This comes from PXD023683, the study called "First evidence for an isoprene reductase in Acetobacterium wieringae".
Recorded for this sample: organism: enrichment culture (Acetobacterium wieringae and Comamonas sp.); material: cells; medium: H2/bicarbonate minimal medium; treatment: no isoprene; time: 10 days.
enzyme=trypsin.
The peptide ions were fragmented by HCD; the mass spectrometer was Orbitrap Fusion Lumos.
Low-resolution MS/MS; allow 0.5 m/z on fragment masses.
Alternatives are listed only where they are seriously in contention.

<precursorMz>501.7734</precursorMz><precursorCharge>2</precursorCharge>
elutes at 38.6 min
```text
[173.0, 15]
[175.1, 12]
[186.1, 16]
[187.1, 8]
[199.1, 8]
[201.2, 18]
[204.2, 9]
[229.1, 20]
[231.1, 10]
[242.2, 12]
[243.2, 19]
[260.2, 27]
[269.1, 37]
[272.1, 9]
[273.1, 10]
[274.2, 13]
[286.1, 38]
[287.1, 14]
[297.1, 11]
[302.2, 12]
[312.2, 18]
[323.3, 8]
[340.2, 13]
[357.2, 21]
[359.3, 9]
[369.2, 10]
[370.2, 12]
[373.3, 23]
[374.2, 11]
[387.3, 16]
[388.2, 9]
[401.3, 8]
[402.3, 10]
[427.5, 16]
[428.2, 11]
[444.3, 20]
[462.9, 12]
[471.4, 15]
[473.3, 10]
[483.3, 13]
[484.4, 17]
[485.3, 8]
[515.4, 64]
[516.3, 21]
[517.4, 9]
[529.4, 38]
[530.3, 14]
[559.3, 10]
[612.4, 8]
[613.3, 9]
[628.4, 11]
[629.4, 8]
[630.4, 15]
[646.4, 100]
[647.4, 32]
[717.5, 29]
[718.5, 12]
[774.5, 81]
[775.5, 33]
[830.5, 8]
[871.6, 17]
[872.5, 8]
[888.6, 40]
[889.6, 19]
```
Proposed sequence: [Carbamyl]-ANGAMAALLK (0.80); or something else (0.20)
Observed mass: 1001.532 Da
Fragment ions: y2 (260.2), y3 (373.3), y4 (444.3), y5 (515.4), y6 (646.4), y7 (717.5), y7²⁺ (359.3), y8 (774.5), y9 (888.6), b2 (229.1), b3 (286.1), b4 (357.2), b6 (559.3), y2-NH3 (243.2), b3-NH3 (269.1), b4-NH3 (340.2), b7-H2O (612.4), a2 (201.2), y5+i (516.3), y6+i (647.4), y7+i (718.5), y8+i (775.5), y9+i (889.6)